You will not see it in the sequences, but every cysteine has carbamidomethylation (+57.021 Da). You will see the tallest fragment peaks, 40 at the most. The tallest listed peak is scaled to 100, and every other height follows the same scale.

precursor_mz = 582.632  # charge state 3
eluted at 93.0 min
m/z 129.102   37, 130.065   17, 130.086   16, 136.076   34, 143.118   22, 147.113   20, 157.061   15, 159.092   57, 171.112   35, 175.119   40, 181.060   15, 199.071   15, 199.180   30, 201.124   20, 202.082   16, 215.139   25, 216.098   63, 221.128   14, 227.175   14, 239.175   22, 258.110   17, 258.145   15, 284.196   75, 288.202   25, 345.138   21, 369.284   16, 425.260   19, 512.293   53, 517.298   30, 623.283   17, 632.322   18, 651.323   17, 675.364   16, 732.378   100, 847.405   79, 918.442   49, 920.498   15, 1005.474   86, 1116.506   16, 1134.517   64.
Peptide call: LGLLSQESADGYSHLR
Match confidence: 99%
Formula: C75H120N22O26
Calculated monoisotopic mass: 1744.8744 Da
Matched intensity: 69%
Source protein: Ankycorbin (Rai14, Q9EP71)
Position in protein: 509-524
Species: Mus musculus
Stretches of unproven order: L1-G2, L4-Q6, G11-Y12
Matched peaks:
m/z 136.076: immonium Y
m/z 143.118: a2
m/z 171.112: b2
m/z 175.119: y1
m/z 199.180: int LL-CO
m/z 201.124: int LS
m/z 216.098: int SQ
m/z 227.175: int LL
m/z 258.110: int QE
m/z 284.196: b3
m/z 288.202: y2
m/z 345.138: int SQE
m/z 425.260: y3
m/z 512.293: y4
m/z 623.283: y11-NH3 2+
m/z 732.378: y6
m/z 847.405: y7
m/z 918.442: y8
m/z 1005.474: y9
m/z 1116.506: y10-H2O
m/z 1134.517: y10

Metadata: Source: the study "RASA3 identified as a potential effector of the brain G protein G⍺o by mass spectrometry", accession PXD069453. The sample was obtained from Mus musculus. The proteins were cleaved with trypsin. Spectra were acquired by HCD fragmentation; the instrument was Q Exactive Plus.